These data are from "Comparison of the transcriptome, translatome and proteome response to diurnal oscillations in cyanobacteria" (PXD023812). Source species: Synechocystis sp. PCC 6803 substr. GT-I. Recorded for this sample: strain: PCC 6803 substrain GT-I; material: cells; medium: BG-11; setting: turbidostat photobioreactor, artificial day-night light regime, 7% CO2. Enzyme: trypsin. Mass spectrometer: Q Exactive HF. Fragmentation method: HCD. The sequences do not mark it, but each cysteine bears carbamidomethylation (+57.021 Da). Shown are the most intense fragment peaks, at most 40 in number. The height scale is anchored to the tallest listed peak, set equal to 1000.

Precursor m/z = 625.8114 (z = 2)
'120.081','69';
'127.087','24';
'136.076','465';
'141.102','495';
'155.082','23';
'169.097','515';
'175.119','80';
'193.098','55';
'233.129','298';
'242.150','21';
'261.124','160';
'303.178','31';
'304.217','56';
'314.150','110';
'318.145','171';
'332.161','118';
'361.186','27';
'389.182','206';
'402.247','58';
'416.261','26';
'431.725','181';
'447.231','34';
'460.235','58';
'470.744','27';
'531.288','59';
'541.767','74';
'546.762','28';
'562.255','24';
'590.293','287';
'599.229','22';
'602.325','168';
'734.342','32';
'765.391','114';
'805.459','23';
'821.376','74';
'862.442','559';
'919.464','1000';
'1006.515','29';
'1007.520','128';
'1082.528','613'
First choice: APYGPYAENLR, confident, 99%
Mods: none
Elemental formula: C57H83N15O17
Precursor mass error: -0.7 ppm
Share of listed intensity explained: 90%
Bond coverage: 9 of 10
Source protein: Sll8001 protein (sll8001, Q6ZE91)
Taxon: Synechocystis sp.
Precursor neutral mass: 1249.608 Da
Order not fixed by the main ion series: N9-L10
Fragment annotation: GP-CO internal (127.087); immonium Y (136.076); a2 (141.102); GP internal (155.082); b2 (169.097); y1 (175.119); PY-CO internal (233.129); PY internal (261.124); b3-H2O (314.150); PYG internal (318.145); b3 (332.161); a4 (361.186); b4 (389.182); y3 (402.247); y7^2 (431.725); y8^2 (460.235); y4 (531.288); y9^2 (541.767); y10^2 (590.293); y5 (602.325); y6 (765.391); y7 (862.442); y8 (919.464); y9 (1082.528)